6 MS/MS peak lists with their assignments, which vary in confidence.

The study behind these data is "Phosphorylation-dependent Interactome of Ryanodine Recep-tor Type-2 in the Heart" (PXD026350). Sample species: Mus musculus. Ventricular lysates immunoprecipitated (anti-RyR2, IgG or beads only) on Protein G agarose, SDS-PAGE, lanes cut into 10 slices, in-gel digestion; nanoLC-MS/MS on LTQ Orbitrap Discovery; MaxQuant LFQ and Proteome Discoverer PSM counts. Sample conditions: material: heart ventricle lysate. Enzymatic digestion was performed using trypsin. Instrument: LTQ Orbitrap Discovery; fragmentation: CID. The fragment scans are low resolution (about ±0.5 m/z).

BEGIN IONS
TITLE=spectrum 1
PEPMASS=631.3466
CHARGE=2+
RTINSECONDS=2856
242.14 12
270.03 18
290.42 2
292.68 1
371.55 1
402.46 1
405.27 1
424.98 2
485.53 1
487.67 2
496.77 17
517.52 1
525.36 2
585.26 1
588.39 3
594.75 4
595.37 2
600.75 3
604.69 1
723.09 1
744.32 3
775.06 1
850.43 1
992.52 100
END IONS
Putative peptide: [Carbamidomethyl]-LVPYTLLDDR - very low
Fragment matches: 242.14 -> a2, 270.03 -> b2, 496.77 -> y8 2+, 744.32 -> b6, 992.52 -> y8

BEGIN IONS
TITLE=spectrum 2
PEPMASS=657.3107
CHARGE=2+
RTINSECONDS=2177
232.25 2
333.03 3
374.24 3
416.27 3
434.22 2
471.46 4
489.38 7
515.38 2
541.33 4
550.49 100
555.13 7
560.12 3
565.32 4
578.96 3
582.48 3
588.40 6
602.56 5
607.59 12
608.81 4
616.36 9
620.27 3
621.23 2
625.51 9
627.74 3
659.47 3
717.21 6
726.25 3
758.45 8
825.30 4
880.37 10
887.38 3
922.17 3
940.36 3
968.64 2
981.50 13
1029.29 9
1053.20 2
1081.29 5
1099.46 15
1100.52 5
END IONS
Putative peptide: [Carbamidomethyl]-M[Oxidation]QTYEVDLNK - high
Fragment matches: 333.03 -> b2, 374.24 -> y3, 416.27 -> b3-H2O, 434.22 -> b3, 489.38 -> y4, 588.40 -> y5, 726.25 -> b5, 825.30 -> b6, 880.37 -> y7, 940.36 -> b7, 981.50 -> y8

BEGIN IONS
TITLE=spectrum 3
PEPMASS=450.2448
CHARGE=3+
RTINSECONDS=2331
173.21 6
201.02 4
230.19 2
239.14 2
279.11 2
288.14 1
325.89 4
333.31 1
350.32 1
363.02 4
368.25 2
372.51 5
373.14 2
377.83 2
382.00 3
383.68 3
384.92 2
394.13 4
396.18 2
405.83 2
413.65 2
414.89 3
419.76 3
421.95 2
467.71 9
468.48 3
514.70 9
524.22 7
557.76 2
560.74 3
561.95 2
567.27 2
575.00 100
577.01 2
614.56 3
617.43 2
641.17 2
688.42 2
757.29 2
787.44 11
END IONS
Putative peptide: SITLFPD[Carbamidomethyl]ENKK - low; alternatively SITLFPDE[Carbamidomethyl]NKK - very low; alternatively SITLFPDENK[Carbamidomethyl]K - very low
Fragment matches, taking the likeliest candidate: 201.02 -> b2, 394.13 -> y6 2+, 467.71 -> y7 2+, 524.22 -> y8 2+, 575.00 -> y9 2+, 787.44 -> y6

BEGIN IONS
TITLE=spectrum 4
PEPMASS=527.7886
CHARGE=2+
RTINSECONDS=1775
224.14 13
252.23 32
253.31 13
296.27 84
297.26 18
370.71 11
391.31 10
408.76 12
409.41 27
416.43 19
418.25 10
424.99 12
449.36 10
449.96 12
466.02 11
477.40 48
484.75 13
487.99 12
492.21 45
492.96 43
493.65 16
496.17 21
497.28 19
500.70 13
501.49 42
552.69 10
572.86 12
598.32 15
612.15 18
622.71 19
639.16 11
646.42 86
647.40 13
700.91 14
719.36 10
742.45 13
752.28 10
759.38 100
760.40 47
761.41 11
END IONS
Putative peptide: TH[Carbamidomethyl]LTELQR - low
Fragment matches: 296.27 -> b2, 391.31 -> b3-H2O, 409.41 -> b3, 416.43 -> y3, 477.40 -> y7 2+, 646.42 -> y5, 647.40 -> y5 iso1, 759.38 -> y6, 760.40 -> y6 iso1

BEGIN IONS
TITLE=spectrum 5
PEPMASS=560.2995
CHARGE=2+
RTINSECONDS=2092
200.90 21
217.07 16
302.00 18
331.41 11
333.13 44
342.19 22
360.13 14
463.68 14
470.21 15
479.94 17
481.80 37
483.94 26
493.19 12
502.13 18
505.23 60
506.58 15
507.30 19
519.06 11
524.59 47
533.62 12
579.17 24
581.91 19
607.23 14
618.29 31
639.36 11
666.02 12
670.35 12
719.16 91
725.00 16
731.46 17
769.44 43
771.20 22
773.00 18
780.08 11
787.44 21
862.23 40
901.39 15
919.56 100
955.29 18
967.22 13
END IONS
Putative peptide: TVTVTLGDE[Carbamidomethyl]K - moderate
Fragment matches: 200.90 -> b2, 302.00 -> b3, 333.13 -> y2, 360.13 -> y6 2+, 502.13 -> b5, 505.23 -> y4, 618.29 -> y5, 719.16 -> y6, 769.44 -> b8-H2O, 787.44 -> b8, 901.39 -> y8-H2O, 919.56 -> y8, 955.29 -> b9-H2O

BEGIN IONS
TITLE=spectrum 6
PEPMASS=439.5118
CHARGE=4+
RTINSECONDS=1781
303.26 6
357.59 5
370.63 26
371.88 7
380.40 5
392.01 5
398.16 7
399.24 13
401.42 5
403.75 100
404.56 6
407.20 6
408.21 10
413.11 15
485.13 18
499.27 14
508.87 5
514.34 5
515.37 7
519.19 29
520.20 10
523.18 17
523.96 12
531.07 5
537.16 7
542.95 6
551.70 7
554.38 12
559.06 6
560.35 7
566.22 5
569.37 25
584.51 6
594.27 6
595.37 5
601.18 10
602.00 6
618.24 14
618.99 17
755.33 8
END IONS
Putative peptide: [Carbamidomethyl]-IRVKPDKSGVVTDGVK - very low
Fragment matches: 303.26 -> y3, 398.16 -> a3, 408.21 -> b3-H2O, 413.11 -> b11 3+, 485.13 -> b13 3+, 519.19 -> y5, 520.20 -> y5 iso1, 554.38 -> b4, 569.37 -> b10 2+, 601.18 -> y12 2+ or y6-NH3, 618.24 -> y6, 618.99 -> b11 2+, 755.33 -> b14 2+